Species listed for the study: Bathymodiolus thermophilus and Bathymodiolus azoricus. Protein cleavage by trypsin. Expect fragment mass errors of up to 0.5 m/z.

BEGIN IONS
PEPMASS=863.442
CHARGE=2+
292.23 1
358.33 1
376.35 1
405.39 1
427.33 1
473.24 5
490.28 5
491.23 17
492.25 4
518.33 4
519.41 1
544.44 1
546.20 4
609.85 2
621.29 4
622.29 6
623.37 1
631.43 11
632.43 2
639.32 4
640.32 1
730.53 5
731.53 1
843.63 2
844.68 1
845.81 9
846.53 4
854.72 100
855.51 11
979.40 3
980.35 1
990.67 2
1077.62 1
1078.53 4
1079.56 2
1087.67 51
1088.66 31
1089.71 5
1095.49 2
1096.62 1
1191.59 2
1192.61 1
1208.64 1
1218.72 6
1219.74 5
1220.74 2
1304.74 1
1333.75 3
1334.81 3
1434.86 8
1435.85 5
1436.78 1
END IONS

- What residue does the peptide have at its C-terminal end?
  K, lysine.

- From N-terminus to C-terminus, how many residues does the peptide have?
  Residue count: 14.

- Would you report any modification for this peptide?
  No.

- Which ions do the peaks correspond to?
  490.28 b4-H2O, 491.23 b4-NH3, 492.25 b4-NH3 isotope, 518.33 y4, 519.41 y4 isotope, 621.29 b5-H2O, 622.29 b5-NH3, 623.37 b5-NH3 isotope, 631.43 y5, 632.43 y5 isotope, 639.32 b5, 640.32 b5 isotope, 730.53 y6, 731.53 y6 isotope, 843.63 y7, 844.68 y7 isotope, 854.72 prec-H2O^2+, 979.40 b8-NH3, 980.35 b8-NH3 isotope, 1078.53 b9-NH3, 1079.56 b9-NH3 isotope, 1087.67 y9, 1088.66 y9 isotope, 1191.59 b10-NH3, 1192.61 b10-NH3 isotope, 1208.64 b10, 1218.72 y10, 1219.74 y10 isotope, 1333.75 y11, 1334.81 y11 isotope, 1434.86 y12, 1435.85 y12 isotope

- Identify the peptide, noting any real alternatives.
  QYTDMPFLVILEEK
Probability: 99%

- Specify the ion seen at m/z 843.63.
  The peak at m/z 843.63 is y7: the last 7 residues (LVILEEK), charge 1+.